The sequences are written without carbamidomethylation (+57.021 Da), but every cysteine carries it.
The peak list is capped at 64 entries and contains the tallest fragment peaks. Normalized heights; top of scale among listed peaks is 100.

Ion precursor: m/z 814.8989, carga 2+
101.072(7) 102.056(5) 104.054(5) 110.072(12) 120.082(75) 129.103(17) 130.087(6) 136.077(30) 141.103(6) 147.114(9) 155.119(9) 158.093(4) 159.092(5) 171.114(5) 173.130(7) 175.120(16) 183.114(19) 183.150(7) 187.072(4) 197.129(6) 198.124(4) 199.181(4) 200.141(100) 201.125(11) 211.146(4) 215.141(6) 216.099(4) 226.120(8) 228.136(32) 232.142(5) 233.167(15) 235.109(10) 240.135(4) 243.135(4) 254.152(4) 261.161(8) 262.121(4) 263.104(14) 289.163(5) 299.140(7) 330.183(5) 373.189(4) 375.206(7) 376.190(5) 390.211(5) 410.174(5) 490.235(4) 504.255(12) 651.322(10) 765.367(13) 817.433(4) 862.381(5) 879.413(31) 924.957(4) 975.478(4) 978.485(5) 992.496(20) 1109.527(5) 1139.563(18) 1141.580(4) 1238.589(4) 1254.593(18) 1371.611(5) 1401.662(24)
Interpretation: NIFDFLNNFNTGGR 0.99
PTMs: none
Matched intensity: 66%
Backbone bonds with an ion: 12 of 13
Protein match: Long chronological lifespan protein 2 (LCL2, Q59PT4)
Protein positions: 18-31
Observed mass: 1627.783 Da
Termini: one end was not made by the enzyme
Labelled peaks: y1 at 175.120; y2 at 232.142; y3 at 289.163; y4 at 390.211; y5 at 504.255; y6 at 651.322; y7 at 765.367; y8 at 879.413; y9 at 992.496; y10 at 1139.563; y11 at 1254.593; y12 at 1401.662; b2 at 228.136; b3 at 375.206; b4 at 490.235; y1-NH3 at 158.093; y4-NH3 at 373.189; y8-NH3 at 862.381; y9-NH3 at 975.478; a2 at 200.141; internal NT at 216.099; internal IF-CO at 233.167; internal FD-CO at 235.109; internal IF at 261.161; internal NF at 262.121; internal FD at 263.104; internal IFD at 376.190; internal FDF at 410.174; Imm-F at 120.082

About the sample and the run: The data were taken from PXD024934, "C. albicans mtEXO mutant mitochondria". In terms of species, the sample is from Candida albicans. Sample conditions: material: isolated mitochondria; extract: FASP trypsin digest. The proteins were cleaved with trypsin. Measured on LTQ Orbitrap Elite (HCD).